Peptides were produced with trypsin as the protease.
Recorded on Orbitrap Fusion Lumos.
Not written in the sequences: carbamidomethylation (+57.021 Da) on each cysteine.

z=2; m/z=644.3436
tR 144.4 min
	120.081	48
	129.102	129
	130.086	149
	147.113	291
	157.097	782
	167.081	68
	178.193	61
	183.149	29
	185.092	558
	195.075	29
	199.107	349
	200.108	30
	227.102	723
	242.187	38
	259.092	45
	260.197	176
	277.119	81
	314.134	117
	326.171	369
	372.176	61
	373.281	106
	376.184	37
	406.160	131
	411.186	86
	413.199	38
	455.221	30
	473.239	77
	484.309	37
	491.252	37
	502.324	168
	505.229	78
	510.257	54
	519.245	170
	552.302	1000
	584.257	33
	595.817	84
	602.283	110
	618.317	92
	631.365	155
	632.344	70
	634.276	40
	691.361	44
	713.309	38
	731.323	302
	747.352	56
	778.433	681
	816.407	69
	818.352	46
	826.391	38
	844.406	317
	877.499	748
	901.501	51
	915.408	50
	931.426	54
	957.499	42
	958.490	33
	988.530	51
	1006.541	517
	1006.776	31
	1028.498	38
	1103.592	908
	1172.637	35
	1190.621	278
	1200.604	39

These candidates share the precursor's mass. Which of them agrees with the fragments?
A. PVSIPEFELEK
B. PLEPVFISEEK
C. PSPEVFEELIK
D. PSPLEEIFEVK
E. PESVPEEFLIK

The answer is PSPEVFEELIK, option C.

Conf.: 99%
Peak annotations: 147.113 y(1) | 260.197 y(2) | 373.281 y(3) | 502.324 y(4) | 631.365 y(5) | 778.433 y(6) | 877.499 y(7) | 1006.541 y(8) | 1103.592 y(9) | 552.302 y(9)^2 | 1190.621 y(10) | 595.817 y(10)^2 | 185.092 b(2) | 411.186 b(4) | 510.257 b(5) | 915.408 b(8) | 1028.498 b(9) | 129.102 y(1)-H2O | 130.086 y(1)-NH3 | 242.187 y(2)-H2O | 484.309 y(4)-H2O | 988.530 y(8)-H2O | 167.081 b(2)-H2O | 157.097 a(2) | 199.107 PE-CO internal | 227.102 PE internal | 259.092 EE internal | 277.119 FE internal | 314.134 SPE internal | 326.171 PEV internal | 372.176 EEL internal | 376.184 EVF internal | 406.160 FEE internal | 413.199 SPEV internal | 473.239 PEVF internal | 505.229 EVFE internal | 519.245 FEEL internal | 602.283 PEVFE internal | 731.323 PEVFEE internal | 120.081 imm F | 200.108 PE-CO internal isotope